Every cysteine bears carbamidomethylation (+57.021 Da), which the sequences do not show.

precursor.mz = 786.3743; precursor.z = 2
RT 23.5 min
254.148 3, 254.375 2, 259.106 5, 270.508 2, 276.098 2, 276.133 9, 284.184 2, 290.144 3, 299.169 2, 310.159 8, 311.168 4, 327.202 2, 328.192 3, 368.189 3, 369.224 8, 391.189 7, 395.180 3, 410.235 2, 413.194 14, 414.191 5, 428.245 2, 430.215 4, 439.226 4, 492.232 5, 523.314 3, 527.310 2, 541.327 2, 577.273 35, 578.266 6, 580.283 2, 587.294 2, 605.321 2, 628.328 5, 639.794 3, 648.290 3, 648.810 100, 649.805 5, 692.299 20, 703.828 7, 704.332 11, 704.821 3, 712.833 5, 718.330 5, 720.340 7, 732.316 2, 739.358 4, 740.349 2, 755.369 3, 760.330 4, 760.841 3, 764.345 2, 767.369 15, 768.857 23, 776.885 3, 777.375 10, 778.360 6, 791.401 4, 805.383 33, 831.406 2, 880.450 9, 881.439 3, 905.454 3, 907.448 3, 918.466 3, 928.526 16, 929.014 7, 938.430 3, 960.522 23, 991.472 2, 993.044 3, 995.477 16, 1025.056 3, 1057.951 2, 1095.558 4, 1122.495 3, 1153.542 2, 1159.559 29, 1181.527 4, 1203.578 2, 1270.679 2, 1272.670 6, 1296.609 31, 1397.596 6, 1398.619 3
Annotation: y2 (290.14); y3 (391.19); y4 (577.27); y5 (692.30); y6 (805.38); y7 (1159.56); y7^2 (580.28); y8 (1296.61); y8^2 (648.81); y9^2 (712.83); b2 (276.13); b3 (413.19); b4 (767.37); b5 (880.45); b6 (995.48); y8-H2O^2 (639.79); y9-H2O^2 (703.83); y9-NH3^2 (704.33); b2-NH3 (259.11); b3-H2O (395.18); precursor-H2O^2 (777.38); int HK(+226.08)L (605.32)
Top candidate: FQHK(+226.08)LDWTDR
Estimated probability: 0.90
Competing matches: -
Mods: biotinylation on K4; Precursor mass error: -0.7 ppm; Precursor neutral mass: 1570.734 Da; Peptide ends: one end was not made by the enzyme; Residues whose order the peaks leave open: D9-R10

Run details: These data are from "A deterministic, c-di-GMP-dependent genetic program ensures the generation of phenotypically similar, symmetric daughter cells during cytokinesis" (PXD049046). Biological source: Myxococcus xanthus. Cells with biotin 100 µM and cephalexin 35 µg/ml for 4 h; RIPA lysis, streptavidin bead enrichment, on-bead trypsin digest, C18 desalting; nanoLC C18 40 min gradient, Orbitrap Exploris 480, data-dependent acquisition. Conditions of this sample: material: cells; treatment: biotin 100 µM and cephalexin 35 µg/ml; time: 4 h; medium: 1% CTT liquid medium; extract: streptavidin enrichment of biotinylated proteins, on-bead tryptic digest. Digestion of the proteins employed trypsin. MS/MS on Orbitrap Exploris 480, fragmentation by HCD.